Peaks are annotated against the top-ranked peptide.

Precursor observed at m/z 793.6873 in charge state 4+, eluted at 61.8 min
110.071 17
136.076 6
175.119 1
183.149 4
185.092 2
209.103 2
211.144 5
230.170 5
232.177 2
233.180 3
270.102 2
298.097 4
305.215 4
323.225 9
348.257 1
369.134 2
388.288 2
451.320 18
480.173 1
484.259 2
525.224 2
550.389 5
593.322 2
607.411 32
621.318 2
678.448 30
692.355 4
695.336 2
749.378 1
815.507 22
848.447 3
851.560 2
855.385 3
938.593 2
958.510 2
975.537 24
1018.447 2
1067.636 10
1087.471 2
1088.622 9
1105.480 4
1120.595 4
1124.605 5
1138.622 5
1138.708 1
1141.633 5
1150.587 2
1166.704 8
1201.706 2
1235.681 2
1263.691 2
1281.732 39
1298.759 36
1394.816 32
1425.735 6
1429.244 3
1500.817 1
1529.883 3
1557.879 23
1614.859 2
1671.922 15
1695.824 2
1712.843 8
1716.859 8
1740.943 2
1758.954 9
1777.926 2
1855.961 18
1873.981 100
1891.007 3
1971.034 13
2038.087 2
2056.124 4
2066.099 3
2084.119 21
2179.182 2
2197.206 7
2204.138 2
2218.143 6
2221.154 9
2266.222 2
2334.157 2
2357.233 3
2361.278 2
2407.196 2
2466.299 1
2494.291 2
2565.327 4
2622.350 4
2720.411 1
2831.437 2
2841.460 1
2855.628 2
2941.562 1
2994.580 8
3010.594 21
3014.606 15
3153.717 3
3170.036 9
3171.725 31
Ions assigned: 451.320 is y1+, 550.389 is y2+, 607.411 is y3+, 678.448 is y4+, 815.507 is y5+, 975.537 is y6+, 1088.622 is y7+, 1201.706 is y8+, 1298.759 is y9+, 1500.817 is y11+, 1614.859 is y12+, 1777.926 is y13+, 1891.007 is y14+, 851.560 is b2+, 938.593 is b3+, 1067.636 is b4+, 1166.704 is b5+, 1281.732 is b6+, 1394.816 is b7+, 1557.879 is b8+, 1671.922 is b9+, 1758.954 is b10+, 1873.981 is b11+, 1971.034 is b12+, 2084.119 is b13+, 2197.206 is b14+, 2357.233 is b15+, 2494.291 is b16+, 2565.327 is b17+, 2622.350 is b18+, 958.510 is y6-NH3+, 1740.943 is b10-H2O+, 1855.961 is b11-H2O+, 2066.099 is b13-H2O+, 2179.182 is b14-H2O+, 1138.708 is a5+, 1529.883 is a8+, 2056.124 is a13+, 2466.299 is a16+, 3171.725 is precursor+, 183.149 is internal PL-CO, 209.103 is internal HA, 211.144 is internal PL, 270.102 is internal C[+57.0215]H-CO, 298.097 is internal C[+57.0215]H, 369.134 is internal C[+57.0215]HA, 480.173 is internal YNSD, 484.259 is internal PLIC[+57.0215], 621.318 is internal PLIC[+57.0215]H, 692.355 is internal PLIC[+57.0215]HA, 110.071 is imm(H), 136.076 is imm(Y), 305.215 is tag ion
Proposed peptide: [+304.2071]-NK[+304.2071]SEVDLYNSDPLIC[+57.0215]HAGVK[+304.2071]
Estimated confidence: 99%
Molecular formula: C121[13C]21H230N30[15N]6O42S
Theoretical neutral mass: 3170.7216 Da
Mass error: -0.5 ppm
Share of listed intensity explained: 76%
From protein: Monoglyceride lipase (Mgll, Q8R431)
Residues: 187-206
Protein's organism: Rattus norvegicus
Precursor neutral mass: 3170.720 Da

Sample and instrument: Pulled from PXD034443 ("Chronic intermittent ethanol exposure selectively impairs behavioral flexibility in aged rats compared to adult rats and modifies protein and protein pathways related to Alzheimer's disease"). The sample analysed here came from Rattus norvegicus. Recorded for this sample: material: hippocampus; time: aged (70 weeks old at start); tmt mix: ethanol gavage and water gavage rats; fraction: 4. Digestion enzyme: trypsin. Source instrument: Q Exactive HF.